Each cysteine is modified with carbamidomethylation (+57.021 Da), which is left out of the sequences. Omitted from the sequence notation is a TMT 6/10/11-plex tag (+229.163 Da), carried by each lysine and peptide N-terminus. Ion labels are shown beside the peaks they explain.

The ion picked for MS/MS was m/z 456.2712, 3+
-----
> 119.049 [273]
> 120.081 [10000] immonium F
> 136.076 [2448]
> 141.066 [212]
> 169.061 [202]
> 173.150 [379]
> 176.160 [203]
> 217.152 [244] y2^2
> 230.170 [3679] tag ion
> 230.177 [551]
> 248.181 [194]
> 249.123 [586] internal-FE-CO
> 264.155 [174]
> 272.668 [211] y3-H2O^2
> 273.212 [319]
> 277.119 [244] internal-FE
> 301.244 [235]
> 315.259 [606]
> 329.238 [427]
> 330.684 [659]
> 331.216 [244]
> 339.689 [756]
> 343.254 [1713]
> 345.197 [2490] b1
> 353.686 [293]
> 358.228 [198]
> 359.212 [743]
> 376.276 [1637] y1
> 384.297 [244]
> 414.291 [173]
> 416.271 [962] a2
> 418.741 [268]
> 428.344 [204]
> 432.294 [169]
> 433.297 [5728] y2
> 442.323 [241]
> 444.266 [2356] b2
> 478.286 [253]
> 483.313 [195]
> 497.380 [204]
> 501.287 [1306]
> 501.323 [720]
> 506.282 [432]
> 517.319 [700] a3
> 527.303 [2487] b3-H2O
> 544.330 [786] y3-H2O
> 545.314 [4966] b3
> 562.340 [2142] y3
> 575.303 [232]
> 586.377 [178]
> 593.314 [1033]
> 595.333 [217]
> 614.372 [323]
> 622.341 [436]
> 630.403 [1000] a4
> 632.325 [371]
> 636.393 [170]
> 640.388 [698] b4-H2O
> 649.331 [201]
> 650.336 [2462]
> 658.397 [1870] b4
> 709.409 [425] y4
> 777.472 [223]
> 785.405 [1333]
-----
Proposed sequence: DVTLFEGK
P(correct): 0.99
Alternatives: n/a
Modifications: only the fixed ones
Chemical formula: C57[13C]8H105N11[15N]2O18
Calculated monoisotopic mass: 1365.7910 Da
Organism: Homo sapiens
Precursor neutral mass: 1365.792 Da

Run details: The sample was obtained from Homo sapiens. Experimental condition: run type: fraction series; material: cells; fraction: 4. The proteins were cleaved with trypsin. Measured on Q Exactive HF (HCD).